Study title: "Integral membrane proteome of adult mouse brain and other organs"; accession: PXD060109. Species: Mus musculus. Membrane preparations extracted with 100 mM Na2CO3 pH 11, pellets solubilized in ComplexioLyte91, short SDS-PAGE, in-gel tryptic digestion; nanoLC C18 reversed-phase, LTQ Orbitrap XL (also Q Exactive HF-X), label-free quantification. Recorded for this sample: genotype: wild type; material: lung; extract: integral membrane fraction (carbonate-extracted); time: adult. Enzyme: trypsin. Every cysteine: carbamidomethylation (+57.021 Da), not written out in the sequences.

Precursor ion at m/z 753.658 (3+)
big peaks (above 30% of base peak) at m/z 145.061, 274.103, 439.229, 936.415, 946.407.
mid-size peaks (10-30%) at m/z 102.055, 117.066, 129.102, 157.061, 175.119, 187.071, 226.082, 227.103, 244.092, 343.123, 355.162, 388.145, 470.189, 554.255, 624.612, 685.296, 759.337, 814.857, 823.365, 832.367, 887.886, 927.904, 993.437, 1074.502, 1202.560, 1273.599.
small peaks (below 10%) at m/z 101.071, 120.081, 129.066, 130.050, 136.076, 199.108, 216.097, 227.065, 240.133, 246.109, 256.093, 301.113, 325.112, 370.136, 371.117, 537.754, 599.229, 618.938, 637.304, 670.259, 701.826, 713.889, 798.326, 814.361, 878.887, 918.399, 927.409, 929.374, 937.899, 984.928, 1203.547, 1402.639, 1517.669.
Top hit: SGENPEQDEAQKNFMDTYR
Assignment confidence: almost certain
Competing matches: none in contention
Mods: none | Molecular formula: C93H139N27O37S | Calculated mass: 2257.9546 Da | Share of listed intensity explained: 86% | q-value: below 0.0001 | Source protein: Sterol O-acyltransferase 1 (Soat1, Q61263) | Location: 10-28 | Neutral mass: 2257.952 Da
Interpreted peaks: [(936.42, "y_15^2+"), (145.06, "b_2"), (274.10, "b_3"), (946.41, "y_7"), (439.23, "y_3"), (102.06, "imm E"), (832.37, "y_6"), (685.30, "y_5"), (175.12, "y_1"), (1074.50, "y_8"), (388.15, "b_4"), (244.09, "EN internal"), (927.90, "y_15-NH3^2+"), (814.86, "y_13-NH3^2+"), (823.37, "y_13^2+"), (226.08, "EN-H2O internal"), (554.26, "y_4"), (227.10, "PE internal"), (993.44, "y_16^2+"), (187.07, "GE internal"), (887.89, "y_14^2+"), (470.19, "ENPE internal"), (355.16, "PEQ internal"), (759.34, "y_12^2+"), (1202.56, "y_9"), (1273.60, "y_10"), (117.07, "a_2"), (301.11, "GEN internal"), (199.11, "PE-CO internal"), (120.08, "imm F"), (701.83, "y_11^2+"), (878.89, "y_14-H2O^2+"), (814.36, "y_6-H2O"), (256.09, "b_3-H2O"), (537.75, "y_8^2+"), (927.41, "y_15-H2O^2+"), (599.23, "PEQDE internal"), (101.07, "imm Q"), (1517.67, "y_12"), (136.08, "imm Y"), (984.93, "y_16-NH3^2+"), (370.14, "b_4-H2O"), (1402.64, "y_11"), (371.12, "b_4-NH3"), (246.11, "a_3"), (637.30, "y_10^2+"), (929.37, "y_7-NH3"), (216.10, "EN-CO internal")]